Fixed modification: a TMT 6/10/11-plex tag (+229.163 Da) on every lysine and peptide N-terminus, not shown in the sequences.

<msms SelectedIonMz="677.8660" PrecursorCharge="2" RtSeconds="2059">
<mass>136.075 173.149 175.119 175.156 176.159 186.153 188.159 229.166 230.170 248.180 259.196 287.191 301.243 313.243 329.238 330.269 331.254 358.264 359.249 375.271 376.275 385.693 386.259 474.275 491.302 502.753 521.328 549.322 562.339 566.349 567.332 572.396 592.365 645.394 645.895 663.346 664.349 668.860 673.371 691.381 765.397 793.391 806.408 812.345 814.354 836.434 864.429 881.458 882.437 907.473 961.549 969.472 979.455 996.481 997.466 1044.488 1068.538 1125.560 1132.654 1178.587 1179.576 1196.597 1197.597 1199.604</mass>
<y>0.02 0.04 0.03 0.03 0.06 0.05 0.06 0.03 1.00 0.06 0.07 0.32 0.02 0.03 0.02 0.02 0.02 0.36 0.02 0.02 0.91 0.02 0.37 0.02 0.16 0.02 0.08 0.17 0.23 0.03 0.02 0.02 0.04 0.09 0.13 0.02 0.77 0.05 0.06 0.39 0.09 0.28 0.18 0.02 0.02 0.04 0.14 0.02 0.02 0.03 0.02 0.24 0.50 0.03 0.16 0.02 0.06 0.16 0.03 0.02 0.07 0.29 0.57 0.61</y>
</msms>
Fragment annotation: {"230.170": "whole tag", "376.275": "y1", "664.349": "b4", "979.455": "b7", "691.381": "y4", "386.259": "b2", "358.264": "a2", "287.191": "b1", "793.391": "b5", "969.472": "y6", "562.339": "y3", "806.408": "y5", "549.322": "b3", "491.302": "y2", "864.429": "b6", "765.397": "a5", "521.328": "a3", "259.196": "a1", "1068.538": "y7", "673.371": "y4-18", "668.860": "precursor-18^2", "836.434": "a6", "136.075": "Y immonium", "474.275": "y2-17", "359.249": "y1-17"}
Peptide matches:
1. GVYDEADK - near certain, 99%
Monoisotopic mass: 1353.7182 Da; Mass error: -0.5 ppm; Explained intensity: 69%; Bonds covered: 7 of 7; Source protein: Probable methylthioribulose-1-phosphate dehydratase (CG11134, Q9VY93); Position in protein: 133-140; Observed mass: 1353.717 Da

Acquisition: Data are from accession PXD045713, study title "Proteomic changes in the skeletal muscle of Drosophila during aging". Biological source: Drosophila melanogaster. Conditions of this sample: run type: fraction series; strain: w1118; material: thorax (skeletal muscle), male; mixed conditions: age 1 week and 8 weeks; fraction: 1. Digestion protease: trypsin. These are HCD spectra acquired on Orbitrap Fusion.